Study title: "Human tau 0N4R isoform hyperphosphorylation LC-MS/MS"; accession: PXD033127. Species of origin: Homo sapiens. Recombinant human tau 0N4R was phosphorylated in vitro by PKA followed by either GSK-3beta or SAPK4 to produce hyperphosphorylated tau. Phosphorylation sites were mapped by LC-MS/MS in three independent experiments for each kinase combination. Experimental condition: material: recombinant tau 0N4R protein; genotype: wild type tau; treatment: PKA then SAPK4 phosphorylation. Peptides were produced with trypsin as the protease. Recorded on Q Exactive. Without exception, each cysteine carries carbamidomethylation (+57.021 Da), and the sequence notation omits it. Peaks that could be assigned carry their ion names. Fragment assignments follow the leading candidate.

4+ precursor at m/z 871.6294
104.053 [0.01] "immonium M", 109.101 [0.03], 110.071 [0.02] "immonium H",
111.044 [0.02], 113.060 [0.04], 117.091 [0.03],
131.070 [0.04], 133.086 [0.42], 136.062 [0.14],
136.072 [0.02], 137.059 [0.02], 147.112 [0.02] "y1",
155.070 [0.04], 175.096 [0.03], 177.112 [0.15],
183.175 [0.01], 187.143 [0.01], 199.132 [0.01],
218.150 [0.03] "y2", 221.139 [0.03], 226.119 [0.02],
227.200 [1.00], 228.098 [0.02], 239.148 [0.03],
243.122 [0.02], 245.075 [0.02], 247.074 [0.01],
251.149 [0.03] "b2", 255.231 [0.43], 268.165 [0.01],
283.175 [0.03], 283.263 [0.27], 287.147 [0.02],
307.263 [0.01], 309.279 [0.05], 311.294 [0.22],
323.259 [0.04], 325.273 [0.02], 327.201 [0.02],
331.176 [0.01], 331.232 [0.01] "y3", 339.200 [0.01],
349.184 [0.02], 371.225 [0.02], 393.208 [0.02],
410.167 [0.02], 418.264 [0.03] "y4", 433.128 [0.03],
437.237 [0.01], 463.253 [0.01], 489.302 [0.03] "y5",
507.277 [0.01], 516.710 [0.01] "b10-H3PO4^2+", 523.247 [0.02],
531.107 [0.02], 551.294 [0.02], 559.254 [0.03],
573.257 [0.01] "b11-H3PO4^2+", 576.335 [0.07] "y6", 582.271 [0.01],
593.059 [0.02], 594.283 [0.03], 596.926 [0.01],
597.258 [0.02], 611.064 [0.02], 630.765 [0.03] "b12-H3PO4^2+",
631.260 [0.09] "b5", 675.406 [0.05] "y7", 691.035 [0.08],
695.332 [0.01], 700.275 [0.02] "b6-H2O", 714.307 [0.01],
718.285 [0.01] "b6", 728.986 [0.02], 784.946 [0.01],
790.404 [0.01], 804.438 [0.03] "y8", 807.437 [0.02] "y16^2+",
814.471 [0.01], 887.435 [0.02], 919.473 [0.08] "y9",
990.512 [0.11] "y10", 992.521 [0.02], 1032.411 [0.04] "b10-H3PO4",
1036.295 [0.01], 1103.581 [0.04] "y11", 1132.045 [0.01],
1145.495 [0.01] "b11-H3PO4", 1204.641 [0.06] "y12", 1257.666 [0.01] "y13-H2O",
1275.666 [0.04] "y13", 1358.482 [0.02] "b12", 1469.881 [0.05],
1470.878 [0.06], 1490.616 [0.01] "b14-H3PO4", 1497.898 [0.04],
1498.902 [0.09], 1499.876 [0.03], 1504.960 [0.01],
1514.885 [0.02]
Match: HLS(ph)NVSST(ph)GSIDMVDS(ph)PQLATLADEVSASLAK
Match confidence: very low
Close rivals: HLS(ph)NVSS(ph)TGSIDMVDS(ph)PQLATLADEVSASLAK (very low); HLS(ph)NVSSTGS(ph)IDMVDS(ph)PQLATLADEVSASLAK (very low); HLS(ph)NVS(ph)STGSIDMVDS(ph)PQLATLADEVSASLAK (very low)
The site of the modification is ambiguous.
Measured neutral mass: 3482.488 Da